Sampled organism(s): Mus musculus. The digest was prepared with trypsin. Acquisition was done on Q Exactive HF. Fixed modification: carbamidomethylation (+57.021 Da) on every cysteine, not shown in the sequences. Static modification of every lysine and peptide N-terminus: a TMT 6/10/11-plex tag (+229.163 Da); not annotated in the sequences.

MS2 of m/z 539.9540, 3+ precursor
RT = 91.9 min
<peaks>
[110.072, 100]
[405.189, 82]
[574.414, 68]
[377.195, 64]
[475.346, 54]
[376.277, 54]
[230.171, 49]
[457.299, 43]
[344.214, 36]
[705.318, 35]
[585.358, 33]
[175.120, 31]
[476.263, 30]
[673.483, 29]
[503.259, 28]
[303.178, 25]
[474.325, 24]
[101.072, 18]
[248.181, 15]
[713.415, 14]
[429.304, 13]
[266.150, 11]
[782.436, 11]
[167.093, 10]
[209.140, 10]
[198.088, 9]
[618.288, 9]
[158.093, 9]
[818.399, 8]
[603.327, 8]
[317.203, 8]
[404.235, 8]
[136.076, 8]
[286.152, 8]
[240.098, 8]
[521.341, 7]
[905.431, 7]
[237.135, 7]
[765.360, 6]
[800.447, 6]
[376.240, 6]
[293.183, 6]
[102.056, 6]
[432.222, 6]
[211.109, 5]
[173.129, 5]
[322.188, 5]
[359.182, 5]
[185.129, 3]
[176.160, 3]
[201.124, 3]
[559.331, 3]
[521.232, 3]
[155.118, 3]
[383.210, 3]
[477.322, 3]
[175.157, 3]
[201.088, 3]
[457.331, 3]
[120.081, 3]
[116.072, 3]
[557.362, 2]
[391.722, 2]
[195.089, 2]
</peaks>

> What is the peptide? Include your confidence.
NLQQSISDAEQR (confident)

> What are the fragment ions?
- 101.072: immonium Q
- 102.056: immonium E
- 158.093: y1-NH3+
- 175.120: y1+
- 230.171: intact tag
- 286.152: y2-NH3+
- 303.178: y2+
- 344.214: b1+
- 429.304: a2+
- 432.222: y3+
- 457.299: b2+
- 503.259: y4+
- 557.362: a3+
- 585.358: b3+
- 618.288: y5+
- 705.318: y6+
- 713.415: b4+
- 782.436: b5-H2O+
- 800.447: b5+
- 818.399: y7+
- 905.431: y8+

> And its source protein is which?
Keratin, type II cytoskeletal 1 (KRT1, P04264, Homo sapiens), residues 421 to 432.

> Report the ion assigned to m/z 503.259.
The peak at m/z 503.259 is y4+: the last 4 residues (AEQR), charge 1+.

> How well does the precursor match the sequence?
m/z calculated: 539.9513. Resulting error: +5.0 ppm.

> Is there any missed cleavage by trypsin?
No missed sites.